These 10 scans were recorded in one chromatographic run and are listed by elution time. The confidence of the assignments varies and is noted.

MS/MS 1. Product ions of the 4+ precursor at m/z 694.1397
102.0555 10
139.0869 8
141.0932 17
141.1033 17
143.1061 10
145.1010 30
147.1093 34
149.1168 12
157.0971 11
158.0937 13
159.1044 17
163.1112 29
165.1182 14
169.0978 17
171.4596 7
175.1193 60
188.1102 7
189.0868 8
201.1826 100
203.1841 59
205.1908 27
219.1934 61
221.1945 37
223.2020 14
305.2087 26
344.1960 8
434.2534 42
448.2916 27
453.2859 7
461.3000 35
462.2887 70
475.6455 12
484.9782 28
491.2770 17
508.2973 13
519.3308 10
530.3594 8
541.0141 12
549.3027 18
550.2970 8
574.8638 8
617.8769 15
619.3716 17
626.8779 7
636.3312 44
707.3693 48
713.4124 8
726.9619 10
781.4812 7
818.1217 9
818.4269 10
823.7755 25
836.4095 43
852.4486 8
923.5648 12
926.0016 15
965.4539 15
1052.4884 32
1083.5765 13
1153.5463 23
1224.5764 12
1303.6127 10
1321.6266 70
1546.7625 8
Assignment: (+304.21)-EGK(+304.21)PK(+304.21)PATSEEASSTSVR, 99%
Molecular formula: C97[13C]21H201N32[15N]3O40
Calculated monoisotopic mass: 2772.5386 Da
Share of listed intensity explained: 47%
Bond coverage: 13 of 17
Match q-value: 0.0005
Stretches of unproven order: P4-K5, S14-V17
Ions assigned: 102.0555: immonium E, 141.1033: PA-CO internal, 158.0937: y1-NH3, 169.0978: PA internal, 175.1193: y1, 189.0868: TS internal, 344.1960: y3-NH3, 434.2534: b1, 453.2859: b3-H2O^2+, 462.2887: b3^2+, 484.9782: b5^3+, 491.2770: b2, 530.3594: K(+304.21)P internal, 541.0141: b7^3+, 549.3027: y5, 636.3312: y6, 707.3693: y7, 713.4124: b12^3+, 726.9619: b5^2+, 836.4095: y8, 923.5648: b3, 926.0016: y15^2+, 965.4539: y9, 1052.4884: y10, 1153.5463: y11, 1224.5764: y12, 1303.6127: y13-H2O, 1321.6266: y13

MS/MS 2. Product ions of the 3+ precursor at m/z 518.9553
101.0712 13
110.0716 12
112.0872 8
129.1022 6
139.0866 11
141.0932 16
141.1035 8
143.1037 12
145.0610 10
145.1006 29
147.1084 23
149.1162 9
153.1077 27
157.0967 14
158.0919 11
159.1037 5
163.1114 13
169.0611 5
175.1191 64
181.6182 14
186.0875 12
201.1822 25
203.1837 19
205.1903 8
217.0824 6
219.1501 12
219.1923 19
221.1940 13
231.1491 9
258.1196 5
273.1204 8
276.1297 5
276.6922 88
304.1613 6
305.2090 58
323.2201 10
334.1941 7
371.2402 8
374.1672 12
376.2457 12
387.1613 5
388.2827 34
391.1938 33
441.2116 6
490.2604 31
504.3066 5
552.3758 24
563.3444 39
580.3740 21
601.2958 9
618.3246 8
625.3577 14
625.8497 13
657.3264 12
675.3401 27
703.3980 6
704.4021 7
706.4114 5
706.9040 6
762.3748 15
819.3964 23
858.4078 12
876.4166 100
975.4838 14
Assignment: (+304.21)-KFVGGSGQVSER, 90%; else K(+304.21)FVGGSGQVSER, 5%
Localization is not certain.
Molecular formula: C60[13C]7H111N20[15N]O21
Calculated monoisotopic mass: 1553.8469 Da
Share of listed intensity explained: 48%
Bond coverage: 10 of 11
Stretches of unproven order: K1-F2
Ions assigned for the first candidate: 101.0712: immonium Q, 112.0872: immonium R-NH3, 129.1022: VG-CO internal, 145.0610: GS internal, 157.0967: VG internal, 158.0919: y1-NH3, 175.1191: y1, 186.0875: GQ internal, 217.0824: SE internal, 273.1204: SGQ internal, 304.1613: y2, 374.1672: y3-NH3, 391.1938: y3, 490.2604: y4, 552.3758: a2, 563.3444: b2-NH3, 580.3740: b2, 601.2958: y5-NH3, 618.3246: y5, 657.3264: y6-H2O, 675.3401: y6, 762.3748: y7, 819.3964: y8, 858.4078: y9-H2O, 876.4166: y9, 975.4838: y10

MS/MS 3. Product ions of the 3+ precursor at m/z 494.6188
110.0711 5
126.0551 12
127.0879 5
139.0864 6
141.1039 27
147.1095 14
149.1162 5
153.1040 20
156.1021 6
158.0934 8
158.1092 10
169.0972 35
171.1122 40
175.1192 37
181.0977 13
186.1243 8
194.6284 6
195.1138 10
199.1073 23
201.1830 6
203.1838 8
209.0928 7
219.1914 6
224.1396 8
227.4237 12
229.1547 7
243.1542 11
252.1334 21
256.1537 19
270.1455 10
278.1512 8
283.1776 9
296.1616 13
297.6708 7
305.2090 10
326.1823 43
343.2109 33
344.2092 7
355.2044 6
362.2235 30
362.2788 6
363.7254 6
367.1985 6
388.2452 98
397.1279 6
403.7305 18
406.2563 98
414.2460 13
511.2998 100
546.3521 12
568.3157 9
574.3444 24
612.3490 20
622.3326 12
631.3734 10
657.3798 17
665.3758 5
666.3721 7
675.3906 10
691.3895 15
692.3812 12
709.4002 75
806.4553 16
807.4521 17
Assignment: (+304.21)-TPATPPTPAPAR selected as M+1, 99%
Molecular formula: C59[13C]7H109N18[15N]O19
Calculated monoisotopic mass: 1479.8352 Da
Share of listed intensity explained: 68%
Bond coverage: 9 of 11
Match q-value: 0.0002
Stretches of unproven order: P2-A3, P10-A11
Ions assigned: 141.1039: PA-CO internal, 158.0934: y1-NH3, 169.0972: PA internal, 171.1122: TP-CO internal, 175.1192: y1, 181.0977: TP-H2O internal, 195.1138: PP internal, 199.1073: TP internal, 252.1334: PAT-H2O internal, 256.1537: y5^2+, 270.1455: PAT internal, 278.1512: TPP-H2O internal, 296.1616: TPP internal, 297.6708: y6-H2O^2+, 326.1823: y3-NH3, 343.2109: y3, 355.2044: y7^2+, 367.1985: PATP internal, 403.7305: y8^2+, 406.2563: b1, 414.2460: y4, 511.2998: y5, 546.3521: a3, 574.3444: b3, 612.3490: y6, 657.3798: b4-H2O, 675.3906: b4, 691.3895: y7-H2O, 692.3812: y7-NH3, 709.4002: y7, 806.4553: y8, 807.4521: y8 13C

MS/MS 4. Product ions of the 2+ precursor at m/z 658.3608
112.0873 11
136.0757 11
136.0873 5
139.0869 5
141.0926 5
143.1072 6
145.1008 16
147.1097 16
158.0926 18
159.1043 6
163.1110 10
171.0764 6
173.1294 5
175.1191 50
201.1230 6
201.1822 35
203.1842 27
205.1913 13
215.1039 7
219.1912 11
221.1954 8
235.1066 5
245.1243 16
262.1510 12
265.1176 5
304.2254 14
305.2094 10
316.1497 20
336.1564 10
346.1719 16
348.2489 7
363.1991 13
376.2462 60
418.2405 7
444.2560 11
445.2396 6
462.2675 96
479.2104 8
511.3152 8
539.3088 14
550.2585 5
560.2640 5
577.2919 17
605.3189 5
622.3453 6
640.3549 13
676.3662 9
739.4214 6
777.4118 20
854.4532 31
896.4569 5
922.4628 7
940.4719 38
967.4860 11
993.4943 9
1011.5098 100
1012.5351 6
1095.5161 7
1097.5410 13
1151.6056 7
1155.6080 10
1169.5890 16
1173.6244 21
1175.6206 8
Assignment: (+304.21)-AYTVDVTSR, 99%
Molecular formula: C50[13C]7H94N15[15N]O19
Calculated monoisotopic mass: 1314.7086 Da
Share of listed intensity explained: 57%
Bond coverage: 8 of 8
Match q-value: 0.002
Protein: AHNAK nucleoprotein (AHNAK, A0A452EQJ4)
Taxon: Capra hircus
Stretches of unproven order: none
Ions assigned: 112.0873: immonium R-NH3, 136.0757: immonium Y, 158.0926: y1-NH3, 173.1294: TV-CO internal, 175.1191: y1, 201.1230: TV internal, 215.1039: VD internal, 245.1243: y2-NH3, 262.1510: y2, 265.1176: YT internal, 305.2094: tag ion, 316.1497: TVD internal, 346.1719: y3-NH3, 348.2489: a1, 363.1991: y3, 376.2462: b1, 444.2560: y4-H2O, 445.2396: y4-NH3, 462.2675: y4, 479.2104: YTVD internal, 511.3152: a2, 539.3088: b2, 560.2640: y5-NH3, 577.2919: y5, 622.3453: b3-H2O, 640.3549: b3, 676.3662: y6, 739.4214: b4, 777.4118: y7, 854.4532: b5, 922.4628: y8-H2O, 940.4719: y8

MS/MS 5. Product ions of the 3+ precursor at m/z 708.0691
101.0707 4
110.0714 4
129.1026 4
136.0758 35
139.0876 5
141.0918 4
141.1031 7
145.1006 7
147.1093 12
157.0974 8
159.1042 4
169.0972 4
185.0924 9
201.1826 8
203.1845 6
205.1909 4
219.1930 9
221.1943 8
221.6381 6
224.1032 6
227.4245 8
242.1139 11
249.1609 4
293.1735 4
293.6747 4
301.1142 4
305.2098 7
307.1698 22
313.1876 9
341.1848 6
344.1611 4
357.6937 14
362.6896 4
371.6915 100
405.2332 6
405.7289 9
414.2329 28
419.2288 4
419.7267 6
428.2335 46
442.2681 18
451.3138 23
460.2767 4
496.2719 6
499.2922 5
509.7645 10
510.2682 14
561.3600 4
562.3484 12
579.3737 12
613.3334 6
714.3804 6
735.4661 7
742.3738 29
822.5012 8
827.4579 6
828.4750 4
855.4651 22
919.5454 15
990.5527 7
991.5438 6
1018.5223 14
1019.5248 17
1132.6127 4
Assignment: (+304.21)-HGNEIYIAPSGVQK(+304.21) selected as M+1, 99%
Molecular formula: C81[13C]14H153N25[15N]2O27
Calculated monoisotopic mass: 2120.1840 Da
Share of listed intensity explained: 72%
Bond coverage: 11 of 13
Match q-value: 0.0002
Protein: Methylthioribulose-1-phosphate dehydratase (APIP, A0A452G4N6)
Taxon: Capra hircus
Stretches of unproven order: I7-A8, G11-V12
Ions assigned: 101.0707: immonium Q, 110.0714: immonium H, 129.1026: GV-CO internal, 136.0758: immonium Y, 141.1031: AP-CO internal, 157.0974: GV internal, 169.0972: AP internal, 185.0924: PS internal, 221.6381: b1^2+, 224.1032: PSG-H2O internal, 242.1139: PSG internal, 301.1142: GNE internal, 305.2098: tag ion, 307.1698: b3^2+, 362.6896: b4-H2O^2+, 371.6915: b4^2+, 419.2288: b5-H2O^2+, 419.7267: b5-H2O^2+ 13C, 428.2335: b5^2+, 442.2681: b1, 451.3138: y1, 460.2767: y6^2+, 499.2922: b2, 509.7645: b6^2+, 510.2682: b6^2+ 13C, 561.3600: y2-H2O, 562.3484: y2-NH3, 579.3737: y2, 613.3334: b3, 714.3804: a4, 735.4661: y4, 742.3738: b4, 822.5012: y5, 855.4651: b5, 919.5454: y6, 1018.5223: b6, 1019.5248: b6 13C

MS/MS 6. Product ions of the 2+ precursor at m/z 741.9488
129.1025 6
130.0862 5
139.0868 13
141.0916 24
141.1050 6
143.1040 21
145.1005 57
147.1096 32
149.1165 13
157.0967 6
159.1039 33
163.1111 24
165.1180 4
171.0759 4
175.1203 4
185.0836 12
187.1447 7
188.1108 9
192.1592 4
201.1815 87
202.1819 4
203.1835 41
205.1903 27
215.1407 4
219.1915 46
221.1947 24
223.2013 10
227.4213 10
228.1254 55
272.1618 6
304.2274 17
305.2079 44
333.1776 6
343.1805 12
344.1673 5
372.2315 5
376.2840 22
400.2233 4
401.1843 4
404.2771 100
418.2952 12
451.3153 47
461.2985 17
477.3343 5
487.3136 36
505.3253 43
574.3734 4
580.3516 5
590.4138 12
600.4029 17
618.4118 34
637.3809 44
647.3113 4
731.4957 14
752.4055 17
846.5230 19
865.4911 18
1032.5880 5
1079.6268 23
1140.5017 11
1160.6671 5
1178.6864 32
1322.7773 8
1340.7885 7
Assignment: (+304.21)-VTIIDGEK(+304.21), 99%
Molecular formula: C52[13C]14H115N15[15N]2O20
Calculated monoisotopic mass: 1481.8915 Da
Share of listed intensity explained: 37%
Bond coverage: 7 of 7
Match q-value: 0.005
Stretches of unproven order: none
Ions assigned: 376.2840: a1, 404.2771: b1, 451.3153: y1, 477.3343: a2, 487.3136: b2-H2O, 505.3253: b2, 580.3516: y2, 590.4138: a3, 600.4029: b3-H2O, 618.4118: b3, 637.3809: y3, 731.4957: b4, 752.4055: y4, 846.5230: b5, 865.4911: y5, 1032.5880: b7, 1079.6268: y7

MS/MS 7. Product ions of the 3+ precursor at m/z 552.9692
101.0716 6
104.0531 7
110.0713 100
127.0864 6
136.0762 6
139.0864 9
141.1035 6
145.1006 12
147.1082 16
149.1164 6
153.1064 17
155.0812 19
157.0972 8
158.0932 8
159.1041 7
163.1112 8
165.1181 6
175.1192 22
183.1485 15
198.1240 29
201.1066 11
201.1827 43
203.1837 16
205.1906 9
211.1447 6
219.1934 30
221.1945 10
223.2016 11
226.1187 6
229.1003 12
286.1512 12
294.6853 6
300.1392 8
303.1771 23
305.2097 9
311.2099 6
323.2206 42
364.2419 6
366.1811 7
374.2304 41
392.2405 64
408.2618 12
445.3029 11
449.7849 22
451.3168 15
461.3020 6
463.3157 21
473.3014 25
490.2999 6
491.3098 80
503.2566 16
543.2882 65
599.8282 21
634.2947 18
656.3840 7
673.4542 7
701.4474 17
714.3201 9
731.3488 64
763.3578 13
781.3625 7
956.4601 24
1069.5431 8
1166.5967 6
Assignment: (+304.21)-SVPLAT(-18.01)APMAEQR, 85%
Molecular formula: C65[13C]7H121N20[15N]O21S
Calculated monoisotopic mass: 1655.8972 Da
Share of listed intensity explained: 40%
Bond coverage: 9 of 12
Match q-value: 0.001
Stretches of unproven order: A5-A7, A10-E11
Ions assigned: 101.0716: immonium Q, 104.0531: immonium M, 158.0932: y1-NH3, 175.1192: y1, 226.1187: AT(-18.01)A internal, 286.1512: y2-NH3, 300.1392: APM internal, 303.1771: y2, 305.2097: tag ion, 366.1811: y6^2+, 392.2405: b1, 463.3157: a2, 473.3014: b2-H2O, 491.3098: b2, 503.2566: y4, 634.2947: y5, 673.4542: a4, 701.4474: b4, 714.3201: y6-NH3, 731.3488: y6, 956.4601: y9, 1069.5431: y10, 1166.5967: y11

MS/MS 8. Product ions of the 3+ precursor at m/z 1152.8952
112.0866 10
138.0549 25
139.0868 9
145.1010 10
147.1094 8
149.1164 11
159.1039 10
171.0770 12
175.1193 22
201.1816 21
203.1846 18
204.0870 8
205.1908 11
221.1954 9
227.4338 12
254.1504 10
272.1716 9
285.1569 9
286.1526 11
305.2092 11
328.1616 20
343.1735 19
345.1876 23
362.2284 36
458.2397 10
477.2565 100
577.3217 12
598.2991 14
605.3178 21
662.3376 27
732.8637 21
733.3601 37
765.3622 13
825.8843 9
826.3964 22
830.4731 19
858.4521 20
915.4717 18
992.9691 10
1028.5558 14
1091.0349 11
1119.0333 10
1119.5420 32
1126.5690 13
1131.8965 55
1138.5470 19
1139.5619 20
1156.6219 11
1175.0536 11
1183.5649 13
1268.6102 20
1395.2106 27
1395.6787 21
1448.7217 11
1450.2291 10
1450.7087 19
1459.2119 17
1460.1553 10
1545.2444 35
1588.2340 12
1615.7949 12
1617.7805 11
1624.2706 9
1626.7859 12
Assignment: (+304.21)-GDQGPVGLQGPVGFEGEP(+15.99)GRP(+15.99)GSP(+15.99)GLP(+15.99)GM(+15.99)P(+15.99)GR, 20%; else (+304.21)-GDQGPVGLQGP(+15.99)VGFEGEP(+15.99)GRP(+15.99)GSP(+15.99)GLP(+15.99)GMP(+15.99)GR, 15%
Localization is not certain.
Ions assigned for the first candidate: 112.0866: immonium R-NH3, 175.1193: y1, 254.1504: GPV internal, 305.2092: tag ion, 328.1616: y3-NH3, 345.1876: y3, 362.2284: b1, 477.2565: b2, 577.3217: a3, 605.3178: b3, 662.3376: b4, 858.4521: b6, 915.4717: b7, 1028.5558: b8, 1119.5420: b20-NH3^2+, 1138.5470: y12-CH4SO, 1156.6219: b9

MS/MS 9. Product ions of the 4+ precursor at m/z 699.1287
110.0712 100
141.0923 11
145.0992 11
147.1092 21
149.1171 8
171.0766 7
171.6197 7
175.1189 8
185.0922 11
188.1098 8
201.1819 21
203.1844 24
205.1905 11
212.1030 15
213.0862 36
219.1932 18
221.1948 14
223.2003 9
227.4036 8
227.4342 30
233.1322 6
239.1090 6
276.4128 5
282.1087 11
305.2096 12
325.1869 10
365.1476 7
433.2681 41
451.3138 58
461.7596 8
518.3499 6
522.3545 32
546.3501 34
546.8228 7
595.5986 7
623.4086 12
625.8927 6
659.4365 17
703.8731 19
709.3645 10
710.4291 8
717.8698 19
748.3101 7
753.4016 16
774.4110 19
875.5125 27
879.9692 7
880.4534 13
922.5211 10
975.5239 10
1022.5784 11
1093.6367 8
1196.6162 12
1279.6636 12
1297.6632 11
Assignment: (+304.21)-QLLTDFC(+71.04)THLPNLPDSTAK(+304.21), 75%
Ions assigned: 110.0712: immonium H, 185.0922: PD-CO internal, 212.1030: PN internal, 213.0862: PD internal, 305.2096: tag ion, 325.1869: LPN internal, 433.2681: b1, 451.3138: y1, 461.7596: y6^2+, 522.3545: y2, 546.3501: b2, 623.4086: y3, 659.4365: b3, 709.3645: b9-NH3^2+, 710.4291: y4, 717.8698: b9^2+, 774.4110: b10^2+, 875.5125: b5, 879.9692: b12^2+, 922.5211: y6, 1022.5784: b6, 1196.6162: b7, 1279.6636: b8-H2O, 1297.6632: b8

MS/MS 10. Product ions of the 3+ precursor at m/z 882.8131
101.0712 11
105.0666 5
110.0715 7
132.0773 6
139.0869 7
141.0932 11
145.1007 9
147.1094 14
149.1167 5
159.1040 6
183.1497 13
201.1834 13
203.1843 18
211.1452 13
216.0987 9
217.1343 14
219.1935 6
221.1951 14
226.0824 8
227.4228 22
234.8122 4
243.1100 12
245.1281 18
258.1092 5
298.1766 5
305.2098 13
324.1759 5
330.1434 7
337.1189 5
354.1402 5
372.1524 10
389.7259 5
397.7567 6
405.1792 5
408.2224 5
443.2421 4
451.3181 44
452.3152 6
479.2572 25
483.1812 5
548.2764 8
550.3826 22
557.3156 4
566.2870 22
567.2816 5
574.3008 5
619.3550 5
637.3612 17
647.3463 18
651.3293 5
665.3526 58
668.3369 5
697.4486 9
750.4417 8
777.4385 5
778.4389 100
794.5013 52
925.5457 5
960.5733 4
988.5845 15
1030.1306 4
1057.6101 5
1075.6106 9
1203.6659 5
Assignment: (+304.21)-C(+71.04)SVLPLSQNQEFMPFVK(+304.21), 75%
Ions assigned: 101.0712: immonium Q, 183.1497: LP-CO internal, 211.1452: LP internal, 216.0987: SQ internal, 217.1343: PF-CO internal, 243.1100: QN internal, 245.1281: PF internal, 258.1092: QE internal, 298.1766: PLS internal, 305.2098: tag ion, 354.1402: NQE-H2O internal, 372.1524: NQE internal, 397.7567: y4^2+, 451.3181: y1, 479.2572: b1, 548.2764: b2-H2O, 550.3826: y2, 566.2870: b2, 637.3612: a3, 647.3463: b3-H2O, 665.3526: b3, 668.3369: PLSQNQ internal, 697.4486: y3, 750.4417: a4, 778.4389: b4, 794.5013: y4, 925.5457: y5, 988.5845: b6, 1057.6101: b7-H2O, 1075.6106: b7, 1203.6659: b8

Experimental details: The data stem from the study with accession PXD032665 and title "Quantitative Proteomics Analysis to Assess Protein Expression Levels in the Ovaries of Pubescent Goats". Biological source: Capra hircus. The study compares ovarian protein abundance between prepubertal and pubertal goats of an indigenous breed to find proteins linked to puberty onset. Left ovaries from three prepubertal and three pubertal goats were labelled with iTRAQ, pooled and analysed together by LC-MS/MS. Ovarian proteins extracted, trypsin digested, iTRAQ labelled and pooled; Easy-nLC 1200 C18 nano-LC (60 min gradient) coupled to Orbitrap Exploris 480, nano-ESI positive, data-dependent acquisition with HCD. Conditions of this sample: strain: Anhui white goat; material: ovary; itraq mix: prepubertal and pubertal ovaries. Enzyme: trypsin.